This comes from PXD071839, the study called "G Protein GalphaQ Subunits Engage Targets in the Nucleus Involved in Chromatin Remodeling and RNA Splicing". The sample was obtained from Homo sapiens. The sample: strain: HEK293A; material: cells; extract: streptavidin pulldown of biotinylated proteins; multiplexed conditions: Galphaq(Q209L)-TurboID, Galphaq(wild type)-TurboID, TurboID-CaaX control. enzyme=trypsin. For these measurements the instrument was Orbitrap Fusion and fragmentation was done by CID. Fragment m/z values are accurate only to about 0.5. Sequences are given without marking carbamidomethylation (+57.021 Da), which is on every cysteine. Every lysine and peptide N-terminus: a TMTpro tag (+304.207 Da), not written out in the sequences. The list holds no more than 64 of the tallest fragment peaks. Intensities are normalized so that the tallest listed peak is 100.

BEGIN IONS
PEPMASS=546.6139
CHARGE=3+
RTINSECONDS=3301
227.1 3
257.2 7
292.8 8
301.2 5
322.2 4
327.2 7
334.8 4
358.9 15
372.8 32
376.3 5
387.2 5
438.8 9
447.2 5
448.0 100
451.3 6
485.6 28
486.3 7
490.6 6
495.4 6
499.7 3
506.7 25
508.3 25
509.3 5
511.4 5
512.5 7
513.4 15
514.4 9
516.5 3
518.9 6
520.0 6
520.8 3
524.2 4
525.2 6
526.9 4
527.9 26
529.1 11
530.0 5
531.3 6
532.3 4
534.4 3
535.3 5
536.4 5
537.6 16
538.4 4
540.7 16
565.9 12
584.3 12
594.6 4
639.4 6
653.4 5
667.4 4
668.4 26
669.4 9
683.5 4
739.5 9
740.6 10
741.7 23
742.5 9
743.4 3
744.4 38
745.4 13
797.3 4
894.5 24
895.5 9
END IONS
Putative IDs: {"AHACPECGK": "firm"}
Mods: only the fixed ones | Chemical formula: C56[13C]14H114N16[15N]4O20S2 | Monoisotopic mass: 1636.8311 Da | Precursor error: -6.8 ppm | Matched intensity: 60% | Bond coverage: 8 of 8 | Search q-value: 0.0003 | Protein match: Histone-lysine N-methyltransferase MECOM (MECOM, Q03112) | Protein's organism: Homo sapiens
Interpreted peaks: y1 (451.3), y2 (508.3), y3 (668.4), y4 (797.3), y5 (894.5), y5++ (448.0), y6++ (527.9), b1 (376.3), b2 (513.4), b2++ (257.2), b3 (584.3), b4 (744.4), b4++ (372.8), b6++ (485.6), b7++ (565.9), y5-H2O++ (438.8), b2-H2O (495.4), precursor-H2O+++ (540.7), y2 iso1 (509.3), y3 iso1 (669.4), b4 iso1 (745.4), y5 iso1 (895.5)